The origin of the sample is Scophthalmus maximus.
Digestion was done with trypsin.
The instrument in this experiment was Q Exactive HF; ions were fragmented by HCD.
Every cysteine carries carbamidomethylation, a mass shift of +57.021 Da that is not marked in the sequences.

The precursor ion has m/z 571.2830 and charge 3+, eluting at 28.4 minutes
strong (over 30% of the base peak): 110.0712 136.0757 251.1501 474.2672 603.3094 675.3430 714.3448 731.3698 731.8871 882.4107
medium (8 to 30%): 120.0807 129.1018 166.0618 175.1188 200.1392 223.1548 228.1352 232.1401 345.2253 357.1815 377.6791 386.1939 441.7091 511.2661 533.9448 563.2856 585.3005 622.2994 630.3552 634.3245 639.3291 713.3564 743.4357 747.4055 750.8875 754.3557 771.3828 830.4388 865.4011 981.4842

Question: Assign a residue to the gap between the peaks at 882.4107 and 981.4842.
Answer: The separation is 99.0735, consistent with valine (V) at residue mass 99.0684.

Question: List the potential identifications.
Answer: YPHIQDQVQEELGR
How sure: firm

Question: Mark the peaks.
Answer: 110.0712 -> immonium H | 136.0757 -> immonium Y | 175.1188 -> y1 | 200.1392 -> internal-QV-CO | 223.1548 -> internal-HI-CO | 228.1352 -> internal-QV | 232.1401 -> y2 | 251.1501 -> internal-HI | 345.2253 -> y3 | 357.1815 -> y6-H2O²⁺ | 377.6791 -> b6²⁺ | 441.7091 -> b7²⁺ | 474.2672 -> y4 | 511.2661 -> b4 | 585.3005 -> y5-H2O | 603.3094 -> y5 | 622.2994 -> b5-NH3 | 639.3291 -> b5 | 713.3564 -> y6-H2O | 714.3448 -> y6-NH3 | 731.3698 -> y6 | 754.3557 -> b6 | 830.4388 -> y7 | 882.4107 -> b7 | 981.4842 -> b8

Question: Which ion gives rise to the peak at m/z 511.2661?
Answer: m/z 511.2661: b4, the first 4 residues (YPHI), charge 1+.

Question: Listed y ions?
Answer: y1, y2, y3, y4, y5, y6 and y7.

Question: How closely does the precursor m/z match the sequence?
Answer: The theoretical value, m/z 571.2848, yields a relative error of -3.1 ppm.